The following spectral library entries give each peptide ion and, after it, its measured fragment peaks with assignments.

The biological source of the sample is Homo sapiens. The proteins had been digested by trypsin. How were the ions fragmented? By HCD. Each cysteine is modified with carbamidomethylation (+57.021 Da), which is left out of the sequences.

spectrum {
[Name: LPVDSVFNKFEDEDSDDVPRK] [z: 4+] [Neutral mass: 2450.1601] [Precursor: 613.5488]
mass/charge, Intensity, ion
169.133, 46, 
173.129, 10, 
175.119, 10, 
183.149, 21, a(2)
187.108, 11, 
197.129, 31, 
203.066, 9, 
211.145, 23, b(2)
226.119, 13, 
250.171, 22, y(4)²⁺
284.123, 10, internal VDS-H2O
302.135, 10, internal VDS
307.685, 11, y(5)²⁺
312.156, 22, internal PVD
328.169, 16, 
355.072, 19, 
356.070, 20, 
357.067, 28, 
377.709, 10, 
400.267, 68, y(3)
408.714, 17, y(7)²⁺
411.227, 9, 
414.704, 40, 
499.340, 23, y(4)
519.269, 15, 
536.289, 11, 
548.258, 52, 
581.271, 10, 
584.318, 13, 
585.276, 67, y(20)⁴⁺
585.527, 100, y(20)⁴⁺ M+1
585.777, 74, y(20)⁴⁺ M+2
644.818, 11, 
652.783, 12, y(11)²⁺
686.386, 19, 
699.843, 14, 
700.351, 17, 
701.364, 12, 
714.656, 25, y(18)³⁺
714.995, 40, y(18)³⁺ M+1
726.320, 28, y(12)²⁺
727.335, 14, 
729.382, 16, y(6)
731.343, 20, 
747.679, 27, y(19)³⁺
754.417, 28, 
773.365, 17, 
774.357, 23, 
780.034, 29, y(20)³⁺
807.423, 11, 
813.436, 11, 
814.444, 18, 
816.419, 17, y(7)
828.406, 25, 
847.380, 10, y(14)²⁺
899.389, 37, 
915.441, 10, 
920.383, 13, 
920.912, 29, y(15)²⁺
931.447, 10, y(8)
998.456, 23, 
1014.475, 12, 
1071.484, 19, y(18)²⁺
1095.513, 14, 
}
How sure: very strong

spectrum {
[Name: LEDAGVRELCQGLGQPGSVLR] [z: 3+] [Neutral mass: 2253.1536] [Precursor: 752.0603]
mass/charge, Intensity, ion
155.082, 4, internal PG
169.134, 3, 
171.113, 7, internal GL
175.119, 14, y(1)
185.165, 3, 
186.087, 6, internal QG
187.144, 3, 
197.128, 5, 
201.123, 4, 
215.139, 29, a(2)
243.134, 17, b(2)
288.204, 4, y(2)
289.097, 4, internal CQ
299.172, 4, internal QGL
314.692, 11, y(6)²⁺
346.118, 4, internal CQG
358.161, 12, b(3)
387.272, 3, y(3)
474.308, 3, y(4)
531.325, 11, y(5)
611.352, 5, y(6)-NH3
628.379, 100, y(6)
664.817, 4, b(12)²⁺
665.318, 5, b(12)²⁺ M+1
707.357, 3, 
739.423, 3, 
741.389, 6, b(7)
756.437, 10, y(7)
757.452, 4, 
796.433, 7, y(8)-NH3
813.457, 67, y(8)
835.443, 3, y(15)²⁺
843.418, 3, 
870.429, 6, b(8)
901.428, 3, 
913.488, 8, y(17)²⁺
914.471, 5, 
918.467, 4, 
921.447, 3, 
926.549, 7, y(9)
943.487, 4, 
948.521, 5, 
949.009, 7, y(18)²⁺
949.509, 11, y(18)²⁺ M+1
955.526, 4, 
966.517, 3, 
983.550, 25, 
998.017, 3, y(19)-NH3²⁺
1006.523, 17, y(19)²⁺
1017.509, 3, 
1029.481, 4, 
1052.541, 4, 
1071.037, 3, y(20)²⁺
1071.546, 5, y(20)²⁺ M+1
1077.560, 4, 
1086.495, 5, 
1111.612, 5, y(11)
1143.552, 9, b(10)
1271.616, 6, b(11)
1328.627, 13, b(12)
1441.712, 3, b(13)
1498.735, 5, b(14)
1499.717, 3, 
1626.791, 3, b(15)
}
How sure: very strong

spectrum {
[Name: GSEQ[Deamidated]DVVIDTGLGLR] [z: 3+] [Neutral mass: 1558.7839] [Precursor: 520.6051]
mass/charge, Intensity, ion
117.067, 7, a(2)
127.051, 6, b(2)-H2O
143.119, 4, 
145.062, 9, b(2)
171.150, 3, 
175.120, 14, y(1)
185.166, 8, internal VI-CO
187.109, 6, internal DV-CO
189.088, 8, internal SE-CO
199.073, 8, internal SE-H2O
201.124, 3, internal ID-CO
213.161, 6, internal VI
215.103, 9, internal DV
217.083, 9, internal SE
229.120, 16, internal ID
241.083, 5, internal EQ[Deamidated]-H2O
245.078, 5, internal Q[Deamidated]D
256.094, 15, b(3)-H2O
259.094, 6, internal EQ[Deamidated]
274.105, 7, b(3)
288.205, 5, y(2)
299.064, 5, 
300.064, 6, 
308.695, 5, y(6)²⁺
314.173, 6, internal DVV
326.136, 3, 
328.195, 8, 
344.147, 7, internal Q[Deamidated]DV
345.226, 49, y(3)
356.111, 7, internal EQ[Deamidated]D-H2O
357.203, 6, y(7)-H2O²⁺
374.122, 5, internal EQ[Deamidated]D
385.137, 4, b(4)-H2O
403.149, 6, b(4)
413.745, 6, y(8)-H2O²⁺
425.205, 4, 
427.182, 6, 
443.216, 4, internal Q[Deamidated]DVV
455.181, 6, 
458.311, 25, y(4)
461.153, 3, internal SEQ[Deamidated]D
473.191, 4, internal EQ[Deamidated]DV
482.155, 5, 
500.165, 10, b(5)-H2O
515.333, 72, y(5)
518.176, 10, b(5)
571.239, 5, 
572.220, 7, 
581.226, 6, 
589.250, 5, a(6)
599.233, 16, b(6)-H2O
616.381, 70, y(6)
617.246, 31, b(6)
671.292, 4, 
680.291, 4, 
688.313, 4, 
698.302, 11, b(7)-H2O
713.398, 30, y(7)-H2O
716.314, 18, b(7)
731.409, 100, y(7)
826.484, 24, y(8)-H2O
844.494, 41, y(8)
925.551, 9, y(9)-H2O
943.561, 7, y(9)
}
How sure: very strong

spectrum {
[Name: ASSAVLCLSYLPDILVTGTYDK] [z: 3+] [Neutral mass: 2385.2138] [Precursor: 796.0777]
mass/charge, Intensity, ion
175.119, 10, 
185.092, 20, internal PD-CO
185.165, 13, 
187.071, 10, 
201.087, 19, 
201.123, 20, internal LS
213.087, 71, internal PD
226.119, 58, 
227.102, 15, 
228.098, 16, b(3)-H2O
229.118, 11, internal DI
242.150, 11, 
258.144, 16, internal SAV
262.141, 14, y(2)
274.123, 13, internal LC
297.156, 52, 
299.136, 18, b(4)-H2O
317.146, 12, b(4)
326.171, 43, internal LPD
340.187, 15, 
344.127, 25, 
388.261, 10, 
396.226, 19, 
400.182, 19, 
416.216, 15, b(5)
425.198, 14, y(3)
439.257, 21, internal LPDI
529.298, 12, b(6)
538.322, 10, internal PDILV
581.331, 13, 
583.271, 42, y(5)
595.365, 10, 
598.317, 10, 
611.321, 15, y(11)²⁺
615.324, 22, 
637.295, 10, 
643.272, 13, 
648.299, 13, 
683.333, 12, 
684.321, 86, y(6)
686.355, 13, 
689.326, 11, b(7)
727.434, 33, 
728.451, 13, 
773.390, 16, 
782.399, 10, 
783.388, 82, y(7)
802.415, 11, b(8)
828.486, 12, 
871.430, 16, b(9)-H2O
895.476, 11, 
896.473, 55, y(8)
1009.559, 24, y(9)
1016.545, 39, 
1018.534, 12, 
1034.493, 13, b(10)-H2O
1096.527, 10, 
1115.611, 11, 
1124.585, 17, y(10)
1165.595, 12, b(11)
1193.680, 14, 
1203.620, 10, y(11)-H2O
1221.636, 100, y(11)
1334.724, 10, y(12)
}
How sure: very strong